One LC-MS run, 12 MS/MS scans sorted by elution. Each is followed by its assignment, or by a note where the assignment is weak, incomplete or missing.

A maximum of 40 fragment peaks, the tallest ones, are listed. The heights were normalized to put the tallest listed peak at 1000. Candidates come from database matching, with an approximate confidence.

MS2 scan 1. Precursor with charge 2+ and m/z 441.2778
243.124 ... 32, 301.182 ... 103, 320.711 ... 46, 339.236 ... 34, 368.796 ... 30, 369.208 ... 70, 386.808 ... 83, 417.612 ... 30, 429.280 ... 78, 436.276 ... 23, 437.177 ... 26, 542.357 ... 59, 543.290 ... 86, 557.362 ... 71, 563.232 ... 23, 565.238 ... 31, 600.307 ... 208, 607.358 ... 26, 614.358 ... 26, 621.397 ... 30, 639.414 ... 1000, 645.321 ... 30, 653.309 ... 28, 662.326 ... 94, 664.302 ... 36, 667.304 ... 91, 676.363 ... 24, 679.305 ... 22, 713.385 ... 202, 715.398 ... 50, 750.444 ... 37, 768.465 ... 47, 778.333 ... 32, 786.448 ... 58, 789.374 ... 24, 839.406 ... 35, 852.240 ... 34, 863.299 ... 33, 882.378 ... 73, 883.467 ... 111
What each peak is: y6 = 639.414; y3 = 301.182; y4 = 429.280; y5 = 542.357; y7 = 768.465; y7-H2O = 750.444; internal PLK = 339.236
Top candidate: LEPLKPGK, 0.85
PTMs: none
Backbone bonds with an ion: 5 of 7

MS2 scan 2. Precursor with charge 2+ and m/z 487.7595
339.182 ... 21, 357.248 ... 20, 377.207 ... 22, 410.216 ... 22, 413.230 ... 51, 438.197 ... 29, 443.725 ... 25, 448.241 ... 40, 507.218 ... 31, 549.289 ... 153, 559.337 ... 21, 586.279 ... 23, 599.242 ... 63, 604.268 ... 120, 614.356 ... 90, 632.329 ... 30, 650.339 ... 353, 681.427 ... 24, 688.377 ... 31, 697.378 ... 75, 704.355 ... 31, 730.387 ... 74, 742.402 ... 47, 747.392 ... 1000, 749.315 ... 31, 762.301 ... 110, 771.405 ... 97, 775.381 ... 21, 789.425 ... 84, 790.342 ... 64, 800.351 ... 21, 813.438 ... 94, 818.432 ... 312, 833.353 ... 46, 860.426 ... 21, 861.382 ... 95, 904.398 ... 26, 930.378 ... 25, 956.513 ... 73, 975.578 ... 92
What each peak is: y7 = 747.392; y6 = 650.339; y8 = 818.432; y5 = 549.289; y7-NH3 = 730.387; y6-H2O = 632.329
Top candidate: GVAPTTVSSR, 0.45

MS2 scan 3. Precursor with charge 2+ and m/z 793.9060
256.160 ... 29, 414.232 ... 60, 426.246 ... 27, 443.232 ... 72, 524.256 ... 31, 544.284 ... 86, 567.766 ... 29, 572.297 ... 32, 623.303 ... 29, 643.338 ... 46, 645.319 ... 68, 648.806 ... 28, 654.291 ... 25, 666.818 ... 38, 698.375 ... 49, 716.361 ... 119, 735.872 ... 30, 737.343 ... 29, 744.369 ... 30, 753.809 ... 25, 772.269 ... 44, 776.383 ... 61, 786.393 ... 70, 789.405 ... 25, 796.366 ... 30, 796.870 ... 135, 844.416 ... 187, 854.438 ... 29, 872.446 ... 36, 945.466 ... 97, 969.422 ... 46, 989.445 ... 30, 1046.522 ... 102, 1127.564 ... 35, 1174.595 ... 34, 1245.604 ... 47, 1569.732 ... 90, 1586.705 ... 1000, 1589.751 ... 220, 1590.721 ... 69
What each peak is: no assignments
Top candidate: no reliable match

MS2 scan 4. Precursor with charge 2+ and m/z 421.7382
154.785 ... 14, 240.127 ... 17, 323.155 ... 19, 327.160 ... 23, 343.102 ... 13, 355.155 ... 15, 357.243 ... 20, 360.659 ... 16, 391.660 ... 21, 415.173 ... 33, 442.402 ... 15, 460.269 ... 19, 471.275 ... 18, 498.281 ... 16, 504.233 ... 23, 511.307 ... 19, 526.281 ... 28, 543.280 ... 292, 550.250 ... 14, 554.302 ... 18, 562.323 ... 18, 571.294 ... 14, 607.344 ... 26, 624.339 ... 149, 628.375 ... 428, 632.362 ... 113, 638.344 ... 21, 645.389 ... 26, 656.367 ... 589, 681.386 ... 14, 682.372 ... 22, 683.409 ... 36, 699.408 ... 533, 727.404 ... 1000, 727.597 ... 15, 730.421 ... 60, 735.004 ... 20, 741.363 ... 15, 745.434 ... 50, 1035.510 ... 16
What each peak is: no assignments
Top candidate: unidentified

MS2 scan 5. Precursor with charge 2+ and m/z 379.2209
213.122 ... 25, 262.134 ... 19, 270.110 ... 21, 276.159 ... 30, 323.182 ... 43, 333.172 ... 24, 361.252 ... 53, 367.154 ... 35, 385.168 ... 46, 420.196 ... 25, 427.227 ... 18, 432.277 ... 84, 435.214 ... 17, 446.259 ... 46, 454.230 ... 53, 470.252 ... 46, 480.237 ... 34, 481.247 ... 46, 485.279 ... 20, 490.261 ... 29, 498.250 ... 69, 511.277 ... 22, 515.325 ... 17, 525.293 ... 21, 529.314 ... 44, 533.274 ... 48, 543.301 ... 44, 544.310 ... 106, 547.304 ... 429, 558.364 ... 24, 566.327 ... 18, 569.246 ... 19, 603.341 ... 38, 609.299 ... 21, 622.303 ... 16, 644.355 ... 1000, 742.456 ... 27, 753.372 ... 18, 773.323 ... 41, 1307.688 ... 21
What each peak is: y6 = 644.355; y5 = 547.304; y4 = 432.277; b5 = 498.250; b5-H2O = 480.237
Top candidate: LPDATLK, 0.60

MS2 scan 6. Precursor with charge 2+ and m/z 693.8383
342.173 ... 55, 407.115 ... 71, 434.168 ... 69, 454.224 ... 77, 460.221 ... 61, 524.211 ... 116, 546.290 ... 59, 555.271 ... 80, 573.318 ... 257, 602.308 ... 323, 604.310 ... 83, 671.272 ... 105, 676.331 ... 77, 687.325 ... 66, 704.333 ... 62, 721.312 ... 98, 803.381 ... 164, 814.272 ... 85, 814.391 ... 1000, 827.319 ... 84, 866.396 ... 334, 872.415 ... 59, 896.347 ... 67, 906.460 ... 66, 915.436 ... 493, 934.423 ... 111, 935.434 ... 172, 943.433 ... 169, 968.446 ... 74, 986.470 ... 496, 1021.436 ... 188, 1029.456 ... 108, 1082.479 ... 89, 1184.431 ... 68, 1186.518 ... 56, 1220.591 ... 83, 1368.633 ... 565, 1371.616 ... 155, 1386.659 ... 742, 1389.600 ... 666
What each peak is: y8 = 814.391; y10 = 986.470; y9 = 915.436; y6 = 602.308; b6-H2O = 555.271; b5-H2O = 454.224
Top candidate: EASLATPDPPSSSK, 0.90
PTMs: none
Backbone bonds with an ion: 4 of 13

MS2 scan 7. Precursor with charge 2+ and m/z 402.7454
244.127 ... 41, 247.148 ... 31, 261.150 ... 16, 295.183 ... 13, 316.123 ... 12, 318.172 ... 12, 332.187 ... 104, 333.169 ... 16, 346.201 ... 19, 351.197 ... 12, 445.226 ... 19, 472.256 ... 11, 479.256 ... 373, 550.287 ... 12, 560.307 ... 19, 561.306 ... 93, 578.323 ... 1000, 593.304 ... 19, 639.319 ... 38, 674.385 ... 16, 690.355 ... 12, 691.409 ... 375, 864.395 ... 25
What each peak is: y5 = 578.323; y6 = 691.409; y5-NH3 = 561.306; y5-H2O = 560.307; y6-NH3 = 674.385
Top candidate: LISTSRK, 0.60

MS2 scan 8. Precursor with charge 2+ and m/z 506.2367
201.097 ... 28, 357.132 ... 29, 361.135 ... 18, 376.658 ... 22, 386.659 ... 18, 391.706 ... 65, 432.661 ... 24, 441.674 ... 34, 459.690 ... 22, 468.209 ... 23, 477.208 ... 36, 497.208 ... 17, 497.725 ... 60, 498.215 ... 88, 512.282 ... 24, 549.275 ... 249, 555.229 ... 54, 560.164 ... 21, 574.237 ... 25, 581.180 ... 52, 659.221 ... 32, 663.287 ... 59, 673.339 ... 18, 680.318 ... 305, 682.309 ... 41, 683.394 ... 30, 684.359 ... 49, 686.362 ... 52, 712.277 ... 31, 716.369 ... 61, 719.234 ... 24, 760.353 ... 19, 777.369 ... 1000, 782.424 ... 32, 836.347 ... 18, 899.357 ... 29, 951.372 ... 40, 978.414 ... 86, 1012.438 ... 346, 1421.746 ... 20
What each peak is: y6 = 777.369; y5 = 680.318; y4 = 549.275; p-NH3++ = 497.725; y5-NH3 = 663.287; y6-NH3 = 760.353
Top candidate: SFPMC[Carbamidomethyl]TLR, 0.65

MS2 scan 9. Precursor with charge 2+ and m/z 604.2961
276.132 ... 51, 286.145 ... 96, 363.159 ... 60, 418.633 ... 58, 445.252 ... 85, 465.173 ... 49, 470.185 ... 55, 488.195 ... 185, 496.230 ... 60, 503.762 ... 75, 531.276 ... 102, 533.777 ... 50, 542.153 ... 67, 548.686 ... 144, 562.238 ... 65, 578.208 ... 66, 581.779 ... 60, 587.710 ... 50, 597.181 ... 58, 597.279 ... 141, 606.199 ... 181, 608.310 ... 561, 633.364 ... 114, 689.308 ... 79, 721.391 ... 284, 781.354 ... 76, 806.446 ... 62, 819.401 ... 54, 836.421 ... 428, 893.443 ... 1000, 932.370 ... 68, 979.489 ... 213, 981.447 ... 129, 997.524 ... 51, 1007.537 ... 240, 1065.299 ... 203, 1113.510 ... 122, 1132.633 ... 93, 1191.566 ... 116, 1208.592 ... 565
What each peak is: no assignments
Top candidate: no confident match

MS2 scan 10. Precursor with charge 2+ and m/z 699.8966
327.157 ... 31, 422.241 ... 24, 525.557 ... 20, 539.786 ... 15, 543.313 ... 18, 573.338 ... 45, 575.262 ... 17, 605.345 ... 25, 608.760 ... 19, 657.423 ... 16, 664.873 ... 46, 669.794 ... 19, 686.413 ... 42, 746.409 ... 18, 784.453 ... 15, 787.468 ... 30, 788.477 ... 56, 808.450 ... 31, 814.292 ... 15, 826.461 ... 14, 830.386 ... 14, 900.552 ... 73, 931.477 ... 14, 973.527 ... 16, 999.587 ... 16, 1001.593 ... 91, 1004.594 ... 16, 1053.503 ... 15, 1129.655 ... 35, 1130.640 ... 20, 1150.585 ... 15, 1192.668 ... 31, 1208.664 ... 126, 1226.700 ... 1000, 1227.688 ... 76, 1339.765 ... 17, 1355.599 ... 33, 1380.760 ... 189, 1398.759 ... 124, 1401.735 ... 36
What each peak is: y7 = 900.552; y6 = 787.468
Top candidate: QQLELLNKREK, 0.55

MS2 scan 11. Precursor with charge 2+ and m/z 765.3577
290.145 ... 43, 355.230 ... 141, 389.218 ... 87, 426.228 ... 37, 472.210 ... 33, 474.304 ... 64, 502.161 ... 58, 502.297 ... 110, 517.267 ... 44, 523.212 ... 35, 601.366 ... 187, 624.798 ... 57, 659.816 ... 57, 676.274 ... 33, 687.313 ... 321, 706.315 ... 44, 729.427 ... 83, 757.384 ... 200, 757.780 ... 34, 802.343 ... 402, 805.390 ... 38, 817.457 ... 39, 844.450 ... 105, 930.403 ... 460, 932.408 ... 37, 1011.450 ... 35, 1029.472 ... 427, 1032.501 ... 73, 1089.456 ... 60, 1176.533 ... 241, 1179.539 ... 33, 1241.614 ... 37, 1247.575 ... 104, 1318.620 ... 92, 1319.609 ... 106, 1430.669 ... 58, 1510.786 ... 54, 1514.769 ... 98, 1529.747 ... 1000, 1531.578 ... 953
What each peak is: no assignments
Top candidate: no reliable match
A peptide near this m/z would explain some peaks: VLAAFVQDPNWDR, 2+, precursor 765.89. Ions: y2 = 290.145; b7 = 729.427; y6 = 802.343; y7 = 930.403; y8 = 1029.472; y10 = 1247.575; y11 = 1318.620

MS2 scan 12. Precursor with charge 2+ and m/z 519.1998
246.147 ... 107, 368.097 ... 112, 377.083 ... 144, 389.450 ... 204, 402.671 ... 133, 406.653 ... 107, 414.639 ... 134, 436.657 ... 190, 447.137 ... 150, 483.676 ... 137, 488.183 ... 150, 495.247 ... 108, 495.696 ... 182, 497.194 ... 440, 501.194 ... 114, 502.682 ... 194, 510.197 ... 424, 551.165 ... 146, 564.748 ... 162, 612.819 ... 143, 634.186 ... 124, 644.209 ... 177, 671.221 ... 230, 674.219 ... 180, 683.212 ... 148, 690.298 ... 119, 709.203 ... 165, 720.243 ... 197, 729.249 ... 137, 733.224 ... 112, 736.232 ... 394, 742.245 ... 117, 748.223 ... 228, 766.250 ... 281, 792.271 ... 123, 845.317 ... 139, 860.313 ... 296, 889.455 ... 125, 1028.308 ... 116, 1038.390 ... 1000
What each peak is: no assignments
Top candidate: no confident match

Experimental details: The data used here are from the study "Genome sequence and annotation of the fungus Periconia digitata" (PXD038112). The sample was obtained from Periconia digitata. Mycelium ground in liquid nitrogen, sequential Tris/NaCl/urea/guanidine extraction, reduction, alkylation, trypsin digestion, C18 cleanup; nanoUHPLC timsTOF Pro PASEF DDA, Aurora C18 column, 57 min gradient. Sample conditions: strain: Y3 (CNCM I-4278); material: mycelium. Enzymatic digestion was performed using trypsin. Spectra from timsTOF Pro.